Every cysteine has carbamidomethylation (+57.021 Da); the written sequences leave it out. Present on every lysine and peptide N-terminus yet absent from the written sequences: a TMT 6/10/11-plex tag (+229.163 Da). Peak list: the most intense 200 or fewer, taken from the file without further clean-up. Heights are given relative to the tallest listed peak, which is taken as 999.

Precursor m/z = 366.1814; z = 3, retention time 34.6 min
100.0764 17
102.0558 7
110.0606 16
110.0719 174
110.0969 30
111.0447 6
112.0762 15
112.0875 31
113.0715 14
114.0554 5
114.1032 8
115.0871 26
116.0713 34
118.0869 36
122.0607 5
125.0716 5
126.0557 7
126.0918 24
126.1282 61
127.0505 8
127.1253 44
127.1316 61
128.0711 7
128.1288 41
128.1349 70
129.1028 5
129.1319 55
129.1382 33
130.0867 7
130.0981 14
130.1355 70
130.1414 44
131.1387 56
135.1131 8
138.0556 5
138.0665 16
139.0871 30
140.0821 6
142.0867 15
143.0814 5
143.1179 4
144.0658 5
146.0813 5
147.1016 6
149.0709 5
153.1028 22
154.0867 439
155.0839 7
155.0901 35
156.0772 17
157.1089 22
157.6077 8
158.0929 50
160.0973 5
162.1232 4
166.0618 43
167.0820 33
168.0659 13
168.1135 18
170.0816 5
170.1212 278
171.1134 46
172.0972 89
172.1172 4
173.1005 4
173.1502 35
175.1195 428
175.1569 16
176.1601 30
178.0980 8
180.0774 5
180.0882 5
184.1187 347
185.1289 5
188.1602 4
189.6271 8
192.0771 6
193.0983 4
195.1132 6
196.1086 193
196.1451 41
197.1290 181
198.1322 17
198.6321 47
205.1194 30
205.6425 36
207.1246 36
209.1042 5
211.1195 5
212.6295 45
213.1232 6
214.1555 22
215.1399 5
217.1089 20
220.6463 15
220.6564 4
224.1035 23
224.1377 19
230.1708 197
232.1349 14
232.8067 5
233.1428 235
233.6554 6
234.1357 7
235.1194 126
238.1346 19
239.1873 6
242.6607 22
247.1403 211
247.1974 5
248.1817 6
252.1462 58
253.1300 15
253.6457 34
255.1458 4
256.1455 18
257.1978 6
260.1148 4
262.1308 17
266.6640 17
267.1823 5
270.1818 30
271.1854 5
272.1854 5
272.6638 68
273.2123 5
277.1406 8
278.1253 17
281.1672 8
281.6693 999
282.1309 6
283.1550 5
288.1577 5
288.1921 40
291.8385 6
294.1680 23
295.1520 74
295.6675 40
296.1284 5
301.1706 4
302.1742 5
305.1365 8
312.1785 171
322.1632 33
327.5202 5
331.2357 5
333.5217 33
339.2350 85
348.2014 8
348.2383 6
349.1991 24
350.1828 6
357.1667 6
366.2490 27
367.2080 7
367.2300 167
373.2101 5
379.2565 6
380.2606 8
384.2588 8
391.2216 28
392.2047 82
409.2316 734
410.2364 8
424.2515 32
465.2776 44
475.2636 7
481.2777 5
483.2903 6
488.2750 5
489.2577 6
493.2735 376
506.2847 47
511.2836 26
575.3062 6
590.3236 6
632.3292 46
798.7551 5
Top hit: HGS(+79.97)PPHR
Confidence: 0.99
PTMs: phosphorylation on S3
Elemental formula: C41[13C]4H71N15[15N]O14P
Theoretical neutral mass: 1095.5178 Da
Share of listed intensity explained: 48%
Protein: Src homology 2 domain containing F (Shf, A2AQ87)
Position in protein: 142-148
Protein's organism: Mus musculus
Precursor neutral mass: 1095.522 Da
Peak assignments: 110.0719 imm(H), 112.0875 imm(R-NH3), 126.1282 tag reporter, 127.1253 tag reporter, 127.1316 tag reporter, 128.1288 tag reporter, 128.1349 tag reporter, 129.1319 tag reporter, 129.1382 tag reporter, 130.1355 tag reporter, 130.1414 tag reporter, 131.1387 tag reporter, 157.1089 y1-H2O, 158.0929 y1-NH3, 175.1195 y1, 184.1187 b1++, 195.1132 internal PP, 205.1194 y3++, 207.1246 internal PH-CO, 212.6295 b2++, 230.1708 tag ion, 235.1194 internal PH, 247.1403 b3-H3PO4++, 253.6457 y4++, 288.1577 y5-H3PO4++, 294.1680 y2-H2O, 295.1520 y2-NH3, 295.6675 b4-H3PO4++, 296.1284 b3++, 312.1785 y2, 333.5217 precursor-H3PO4+++, 339.2350 a1, 391.2216 y3-H2O, 392.2047 y3-NH3, 409.2316 y3, 410.2364 y3 13C, 424.2515 b2, 488.2750 y4-H2O, 489.2577 y4-NH3, 493.2735 b3-H3PO4, 506.2847 y4, 575.3062 y5-H3PO4, 590.3236 b4-H3PO4, 632.3292 y6-H3PO4

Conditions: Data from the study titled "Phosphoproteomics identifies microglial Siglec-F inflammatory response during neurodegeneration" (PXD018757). The sample was taken from Mus musculus. Sample details: method: TMT labelled, phosphopeptide enrichment, LC-MS/MS. The enzyme used for digestion was trypsin. Peptide fragmentation: HCD.